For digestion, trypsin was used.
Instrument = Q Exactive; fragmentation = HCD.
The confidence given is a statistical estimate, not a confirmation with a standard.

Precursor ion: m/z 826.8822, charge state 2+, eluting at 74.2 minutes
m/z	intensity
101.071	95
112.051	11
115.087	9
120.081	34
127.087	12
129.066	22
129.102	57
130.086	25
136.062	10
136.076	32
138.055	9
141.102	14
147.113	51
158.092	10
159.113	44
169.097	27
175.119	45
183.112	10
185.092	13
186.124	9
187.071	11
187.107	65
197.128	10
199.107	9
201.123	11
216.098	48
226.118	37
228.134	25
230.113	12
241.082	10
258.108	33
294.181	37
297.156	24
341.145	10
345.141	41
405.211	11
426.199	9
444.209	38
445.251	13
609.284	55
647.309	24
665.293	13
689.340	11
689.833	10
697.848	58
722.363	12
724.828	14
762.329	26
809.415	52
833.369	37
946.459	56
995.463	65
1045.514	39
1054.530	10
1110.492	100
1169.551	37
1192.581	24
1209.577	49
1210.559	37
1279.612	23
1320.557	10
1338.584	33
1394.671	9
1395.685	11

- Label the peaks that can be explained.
  y1 (147.113), y2 (294.181), y5 (609.284), y6 (722.363), y7 (809.415), y7^2 (405.211), y9 (995.463), y10 (1110.492), y11 (1209.577), y12 (1338.584), b2 (187.107), b4 (444.209), y1-H2O (129.102), y1-NH3 (130.086), y13-H2O^2 (724.828), b2-H2O (169.097), b3-H2O (297.156), b4-H2O (426.199), a2 (159.113), int. SL-H2O (183.112), int. GE (187.071), int. SL (201.123), int. SQ (216.098), int. QE-CO (230.113), int. QE (258.108), int. SQE (345.141), imm Q (101.071), imm F (120.081)

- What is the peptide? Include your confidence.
  VSQEVDGESLGEEFK
Confidence: 0.99

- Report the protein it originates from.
  40S ribosomal protein S6 (D9Q98_008699, A0A9D4TIG5), residues 32 to 46.

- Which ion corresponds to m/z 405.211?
  The peak at m/z 405.211 is y7^2: the last 7 residues (SLGEEFK), charge 2+.

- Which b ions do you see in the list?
  b2 and b4.

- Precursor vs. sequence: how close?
  The deviation from the calculated m/z of 826.8861 is -4.8 ppm.